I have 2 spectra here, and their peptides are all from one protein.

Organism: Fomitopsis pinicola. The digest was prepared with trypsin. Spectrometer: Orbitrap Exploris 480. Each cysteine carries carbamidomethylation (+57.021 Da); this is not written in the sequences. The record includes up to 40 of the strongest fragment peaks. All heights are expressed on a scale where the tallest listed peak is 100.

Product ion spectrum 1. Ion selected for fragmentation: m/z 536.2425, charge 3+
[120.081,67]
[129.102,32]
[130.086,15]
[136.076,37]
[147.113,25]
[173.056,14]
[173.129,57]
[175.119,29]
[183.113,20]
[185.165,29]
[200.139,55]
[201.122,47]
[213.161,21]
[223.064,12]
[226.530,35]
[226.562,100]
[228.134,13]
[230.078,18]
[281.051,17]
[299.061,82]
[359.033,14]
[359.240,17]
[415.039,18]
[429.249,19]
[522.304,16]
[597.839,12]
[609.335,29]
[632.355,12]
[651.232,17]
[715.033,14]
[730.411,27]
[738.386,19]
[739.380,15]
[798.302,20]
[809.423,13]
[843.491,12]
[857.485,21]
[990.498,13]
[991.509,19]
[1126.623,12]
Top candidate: DHPGDEFAESYAIR
Confidence: confident, 99%
Annotated peaks: {"175.119": "y(1)", "359.240": "y(3)", "522.304": "y(4)", "609.335": "y(5)", "738.386": "y(6)", "809.423": "y(7)", "651.232": "b(6)", "798.302": "b(7)", "120.081": "immonium F", "136.076": "immonium Y"}

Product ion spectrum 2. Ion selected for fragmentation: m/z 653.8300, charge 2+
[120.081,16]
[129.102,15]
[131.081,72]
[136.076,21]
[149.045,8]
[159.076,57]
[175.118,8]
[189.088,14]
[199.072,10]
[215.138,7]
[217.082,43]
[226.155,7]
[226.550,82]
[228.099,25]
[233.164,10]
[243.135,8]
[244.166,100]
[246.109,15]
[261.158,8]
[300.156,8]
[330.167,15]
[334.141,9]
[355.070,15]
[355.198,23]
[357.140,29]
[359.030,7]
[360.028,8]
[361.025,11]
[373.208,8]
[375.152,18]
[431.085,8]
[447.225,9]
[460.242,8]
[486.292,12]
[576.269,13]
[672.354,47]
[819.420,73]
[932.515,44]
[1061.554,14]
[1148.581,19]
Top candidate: SASELFGELEPK
Confidence: confident, 99%
Annotated peaks: {"244.166": "y(2)", "373.208": "y(3)", "486.292": "y(4)", "672.354": "y(6)", "819.420": "y(7)", "932.515": "y(8)", "1061.554": "y(9)", "1148.581": "y(10)", "159.076": "b(2)", "246.109": "b(3)", "375.152": "b(4)", "129.102": "y(1)-H2O", "226.155": "y(2)-H2O", "355.198": "y(3)-H2O", "228.099": "b(3)-H2O", "357.140": "b(4)-H2O", "131.081": "a(2)", "189.088": "internal-SE-CO", "199.072": "internal-SE-H2O", "215.138": "internal-EL-CO", "217.082": "internal-SE", "233.164": "internal-LF-CO", "243.135": "internal-EL", "261.158": "internal-LF", "300.156": "internal-GEL", "330.167": "internal-SEL", "334.141": "internal-FGE", "447.225": "internal-ELFG", "120.081": "immonium F"}

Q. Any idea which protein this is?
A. Oxidative stress survival Svf1-like protein (FOMPIDRAFT_96051, S8G5T7, Fomitopsis schrenkii).

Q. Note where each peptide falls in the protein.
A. SASELFGELEPK (27-38), DHPGDEFAESYAIR (128-141).

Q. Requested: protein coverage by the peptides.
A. The covered part amounts to 26 of 425 residues (6%).